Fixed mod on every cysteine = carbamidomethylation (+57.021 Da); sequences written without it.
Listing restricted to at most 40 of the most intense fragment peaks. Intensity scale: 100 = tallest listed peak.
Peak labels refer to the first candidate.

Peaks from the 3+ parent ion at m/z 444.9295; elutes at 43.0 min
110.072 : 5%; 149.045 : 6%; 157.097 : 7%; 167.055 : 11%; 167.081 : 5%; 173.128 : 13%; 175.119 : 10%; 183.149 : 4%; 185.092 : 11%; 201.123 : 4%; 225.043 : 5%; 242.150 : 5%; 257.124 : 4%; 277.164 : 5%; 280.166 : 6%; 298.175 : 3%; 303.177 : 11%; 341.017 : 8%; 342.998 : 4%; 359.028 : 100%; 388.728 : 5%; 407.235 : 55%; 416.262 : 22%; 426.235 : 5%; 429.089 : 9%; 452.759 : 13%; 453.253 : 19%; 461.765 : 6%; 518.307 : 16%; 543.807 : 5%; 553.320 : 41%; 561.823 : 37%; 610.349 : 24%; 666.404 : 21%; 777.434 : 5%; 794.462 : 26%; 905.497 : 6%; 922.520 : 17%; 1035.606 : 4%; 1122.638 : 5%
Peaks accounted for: 175.119 y1 +R | 303.177 y2 +Q | 416.262 y3 +L | 553.320 y4 +H | 277.164 y4++ | 666.404 y5 +L | 794.462 y6 +Q | 922.520 y7 +Q | 461.765 y7++ | 1035.606 y8 +L | 518.307 y8++ | 1122.638 y9 +S | 561.823 y9++ | 610.349 y10++ +P | 407.235 y10+++ | 298.175 b3 +IPS | 777.434 y6-NH3 | 905.497 y7-NH3 | 453.253 y7-NH3++ | 280.166 b3-H2O | 183.149 a2 | 157.097 internal-PS-CO | 167.081 internal-PS-H2O | 173.128 internal-SL-CO | 185.092 internal-PS | 201.123 internal-SL | 242.150 internal-LQ | 257.124 internal-QQ | 426.235 internal-PSLQ | 110.072 imm. H
Peptide call: IPSLQQLHLQR (99%)
PTMs: none | Elemental formula: C59H101N19O16 | Intensity explained: 71% | Organism: Homo sapiens | Observed mass: 1331.767 Da | Residues whose order the peaks leave open: none

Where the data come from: Sample origin: Homo sapiens. Protease: trypsin. Acquired with HCD fragmentation.